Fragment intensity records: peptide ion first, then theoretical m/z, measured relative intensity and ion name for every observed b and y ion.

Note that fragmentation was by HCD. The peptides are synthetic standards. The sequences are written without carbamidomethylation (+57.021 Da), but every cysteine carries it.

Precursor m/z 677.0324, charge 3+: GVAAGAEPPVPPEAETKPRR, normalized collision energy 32
- 157.097 -- 6 = b2
- 175.119 -- 5 = y1
- 228.134 -- 14 = b3
- 299.171 -- 4 = b4
- 356.193 -- 3 = b5
- 427.230 -- 4 = b6
- 590.825 -- 24 = y10²⁺
- 688.886 -- 7 = y12²⁺
- 737.412 -- 100 = y13²⁺
- 801.934 -- 8 = y14²⁺
- 837.452 -- 8 = y15²⁺
- 865.963 -- 21 = y16²⁺
- 901.481 -- 7 = y17²⁺
- 937.000 -- 4 = y18²⁺
- 1180.643 -- 6 = y10

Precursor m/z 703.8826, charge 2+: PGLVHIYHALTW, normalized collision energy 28
- 155.081 -- 12 = b2
- 205.097 -- 24 = y1
- 268.166 -- 28 = b3
- 306.145 -- 55 = y2
- 367.234 -- 13 = b4
- 419.229 -- 4 = y3
- 459.253 -- 41 = b8²⁺
- 490.266 -- 2 = y4
- 494.772 -- 100 = b9²⁺
- 504.293 -- 17 = b5
- 520.769 -- 2 = y8²⁺
- 551.314 -- 50 = b10²⁺
- 570.303 -- 2 = y9²⁺
- 601.838 -- 43 = b11²⁺
- 617.377 -- 16 = b6
- 626.846 -- 2 = y10²⁺
- 627.325 -- 9 = y5
- 655.356 -- 3 = y11²⁺
- 780.440 -- 9 = b7
- 790.388 -- 7 = y6
- 903.472 -- 4 = y7
- 917.499 -- 12 = b8
- 988.536 -- 16 = b9
- 1040.531 -- 13 = y8
- 1101.620 -- 19 = b10
- 1139.600 -- 3 = y9
- 1202.668 -- 2 = b11
- 1252.684 -- 1 = y10
- 1309.705 -- 1 = y11

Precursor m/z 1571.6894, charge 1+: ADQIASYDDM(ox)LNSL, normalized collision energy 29
- 187.071 -- 6 = b2
- 315.130 -- 100 = b3
- 428.214 -- 86 = b4
- 446.261 -- 7 = y4
- 499.251 -- 80 = b5
- 586.283 -- 42 = b6
- 593.296 -- 25 = y5
- 708.323 -- 10 = y6
- 749.346 -- 40 = b7
- 823.350 -- 15 = y7
- 864.373 -- 16 = b8
- 979.400 -- 53 = b9
- 986.414 -- 38 = y8
- 1073.446 -- 41 = y9
- 1126.436 -- 90 = b10
- 1144.483 -- 37 = y10
- 1239.520 -- 50 = b11
- 1353.563 -- 22 = b12
- 1440.595 -- 27 = b13

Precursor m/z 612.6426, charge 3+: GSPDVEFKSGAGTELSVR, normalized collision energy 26
- 145.061 -- 18 = b2
- 175.119 -- 11 = y1
- 357.140 -- 2 = b4
- 361.219 -- 15 = y3
- 456.209 -- 11 = b5
- 474.227 -- 2 = b9²⁺
- 474.303 -- 24 = y4
- 538.256 -- 3 = b11²⁺
- 552.804 -- 15 = y11²⁺
- 585.251 -- 3 = b6
- 603.346 -- 23 = y5
- 626.338 -- 46 = y12²⁺
- 690.859 -- 76 = y13²⁺
- 704.394 -- 10 = y6
- 740.394 -- 71 = y14²⁺
- 761.415 -- 26 = y7
- 781.870 -- 3 = b16²⁺
- 797.907 -- 70 = y15²⁺
- 832.452 -- 7 = y8
- 846.434 -- 100 = y16²⁺
- 889.474 -- 13 = y9
- 976.506 -- 25 = y10

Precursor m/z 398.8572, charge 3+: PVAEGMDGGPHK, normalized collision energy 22
- 147.113 -- 12 = y1
- 197.128 -- 25 = b2
- 219.627 -- 5 = y4²⁺
- 248.137 -- 37 = y5²⁺
- 305.651 -- 15 = y6²⁺
- 397.208 -- 8 = b4
- 399.682 -- 29 = y8²⁺
- 438.246 -- 10 = y4
- 454.230 -- 45 = b5
- 464.203 -- 10 = y9²⁺
- 495.267 -- 41 = y5
- 499.722 -- 100 = y10²⁺
- 524.729 -- 6 = b11²⁺
- 549.256 -- 38 = y11²⁺
- 585.270 -- 12 = b6
- 610.294 -- 44 = y6
- 700.297 -- 5 = b7
- 798.356 -- 14 = y8
- 927.399 -- 5 = y9

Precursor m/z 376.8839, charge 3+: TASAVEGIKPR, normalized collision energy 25
- 173.092 -- 23 = b2
- 175.119 -- 1 = y1
- 260.124 -- 1 = b3
- 272.172 -- 5 = y2
- 285.690 -- 5 = y5²⁺
- 350.211 -- 7 = y6²⁺
- 399.745 -- 25 = y7²⁺
- 435.264 -- 13 = y8²⁺
- 478.780 -- 100 = y9²⁺
- 513.351 -- 2 = y4
- 514.298 -- 23 = y10²⁺
- 570.372 -- 20 = y5
- 699.415 -- 20 = y6
- 798.483 -- 6 = y7

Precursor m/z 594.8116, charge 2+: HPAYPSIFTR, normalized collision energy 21
- 175.119 -- 2 = y1
- 235.119 -- 46 = b2
- 306.156 -- 2 = b3
- 442.237 -- 2 = y7²⁺
- 457.232 -- 2 = b8²⁺
- 469.219 -- 6 = b4
- 526.282 -- 100 = y9²⁺
- 623.351 -- 1 = y5
- 720.404 -- 15 = y6
- 883.467 -- 10 = y7
- 913.457 -- 1 = b8
- 954.504 -- 48 = y8
- 1014.504 -- 1 = b9
- 1051.557 -- 17 = y9

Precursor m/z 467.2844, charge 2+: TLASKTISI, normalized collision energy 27
- 132.102 -- 8 = y1
- 215.139 -- 51 = b2
- 219.134 -- 14 = y2
- 286.176 -- 5 = b3
- 332.218 -- 1 = y3
- 360.219 -- 1 = y7²⁺
- 373.208 -- 1 = b4
- 416.761 -- 2 = y8²⁺
- 433.266 -- 2 = y4
- 501.303 -- 22 = b5
- 561.361 -- 5 = y5
- 602.351 -- 2 = b6
- 648.393 -- 18 = y6
- 715.435 -- 3 = b7
- 719.430 -- 100 = y7
- 802.467 -- 4 = b8
- 832.514 -- 3 = y8

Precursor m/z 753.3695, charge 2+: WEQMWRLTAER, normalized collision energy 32
- 175.119 -- 100 = y1
- 304.162 -- 7 = y2
- 316.129 -- 19 = b2
- 375.199 -- 7 = y3
- 444.188 -- 24 = b3
- 476.246 -- 9 = y4
- 589.330 -- 17 = y5
- 595.809 -- 83 = y9²⁺
- 1331.620 -- 48 = b10

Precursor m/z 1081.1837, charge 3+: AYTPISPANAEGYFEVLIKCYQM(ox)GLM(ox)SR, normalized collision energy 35
- 175.119 -- 17 = y1
- 235.108 -- 100 = b2
- 262.151 -- 12 = y2
- 290.150 -- 10 = y5²⁺
- 336.155 -- 46 = b3
- 409.186 -- 7 = y3
- 433.208 -- 6 = b4
- 546.292 -- 5 = b5
- 579.292 -- 14 = y5
- 633.324 -- 6 = b6
- 653.291 -- 14 = y10²⁺
- 709.833 -- 4 = y11²⁺
- 726.327 -- 7 = y6
- 766.375 -- 4 = y12²⁺
- 815.909 -- 4 = y13²⁺
- 854.386 -- 11 = y7
- 880.431 -- 2 = y14²⁺
- 953.965 -- 7 = y15²⁺
- 1017.449 -- 13 = y8
- 1064.007 -- 14 = y17²⁺
- 1128.529 -- 10 = y18²⁺
- 1164.047 -- 8 = y19²⁺
- 1177.480 -- 34 = y9
- 1221.068 -- 8 = y20²⁺
- 1256.587 -- 8 = y21²⁺
- 1305.114 -- 31 = y22²⁺
- 1348.630 -- 22 = y23²⁺
- 1418.659 -- 13 = y11
- 1453.698 -- 7 = y25²⁺
- 1531.743 -- 11 = y12
- 1630.811 -- 5 = y13
- 1759.854 -- 3 = y14

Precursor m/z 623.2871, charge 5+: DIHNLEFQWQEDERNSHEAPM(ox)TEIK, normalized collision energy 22
- 147.113 -- 3 = y1
- 229.118 -- 2 = b2
- 260.197 -- 3 = y2
- 297.156 -- 1 = b5²⁺
- 361.677 -- 13 = b6²⁺
- 366.177 -- 3 = b3
- 367.691 -- 2 = y6²⁺
- 435.211 -- 13 = b7²⁺
- 480.220 -- 7 = b4
- 499.241 -- 13 = b8²⁺
- 519.916 -- 10 = y13³⁺
- 592.280 -- 3 = b9²⁺
- 593.304 -- 16 = b5
- 601.272 -- 11 = y15³⁺
- 643.958 -- 27 = y16³⁺
- 705.985 -- 100 = y17³⁺
- 722.347 -- 45 = b6
- 734.375 -- 5 = y6
- 748.671 -- 30 = y18³⁺
- 797.694 -- 34 = y19³⁺
- 869.415 -- 9 = b7
- 997.474 -- 7 = b8